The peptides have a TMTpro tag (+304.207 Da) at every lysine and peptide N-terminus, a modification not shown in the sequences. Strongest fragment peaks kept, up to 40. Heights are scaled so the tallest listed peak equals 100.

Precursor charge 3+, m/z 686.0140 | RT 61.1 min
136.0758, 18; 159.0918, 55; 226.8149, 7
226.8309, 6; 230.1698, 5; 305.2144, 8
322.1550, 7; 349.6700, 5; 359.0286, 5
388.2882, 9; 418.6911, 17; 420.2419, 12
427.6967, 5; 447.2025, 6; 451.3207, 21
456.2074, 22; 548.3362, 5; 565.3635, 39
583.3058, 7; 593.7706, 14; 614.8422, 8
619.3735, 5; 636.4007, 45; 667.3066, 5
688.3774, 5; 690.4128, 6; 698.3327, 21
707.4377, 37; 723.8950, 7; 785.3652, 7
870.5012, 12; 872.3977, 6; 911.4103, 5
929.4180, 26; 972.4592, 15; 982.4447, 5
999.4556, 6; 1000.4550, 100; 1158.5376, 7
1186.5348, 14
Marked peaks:
451.3207 y(1)
565.3635 y(2)
636.4007 y(3)
707.4377 y(4)
870.5012 y(5)
420.2419 b(1)
583.3058 b(2)
698.3327 b(3)
785.3652 b(4)
872.3977 b(5)
929.4180 b(6)
1000.4550 b(7)
1186.5348 b(8)
548.3362 y(2)-NH3
619.3735 y(3)-NH3
690.4128 y(4)-NH3
911.4103 b(6)-H2O
982.4447 b(7)-H2O
972.4592 a(7)
1158.5376 a(8)
136.0758 Y immonium
159.0918 W immonium
305.2144 cleaved tag
Peptide: DYDSSGAWYAANK
Confidence: very high
Lower-ranked matches: none close
Formula: C80[13C]14H136N18[15N]4O29 | Theoretical neutral mass: 2055.0195 Da | Protein match: Adventurous gliding motility protein U (agmU, Q6MPL7) | Protein positions: 424-436 | Species: Bdellovibrio bacteriovorus | Observed mass: 2055.020 Da | Residues the ladder does not order: none

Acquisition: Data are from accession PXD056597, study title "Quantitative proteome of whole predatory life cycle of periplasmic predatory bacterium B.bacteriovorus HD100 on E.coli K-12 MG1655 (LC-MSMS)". Sample species: Bdellovibrio bacteriovorus HD100. Recorded for this sample: strain: HD100 and K-12 MG1655; material: cell pellet; genotype: wild type; medium: Ca/HEPES buffer. Peptides were generated by digestion with trypsin. Instrument used: Orbitrap Fusion Lumos.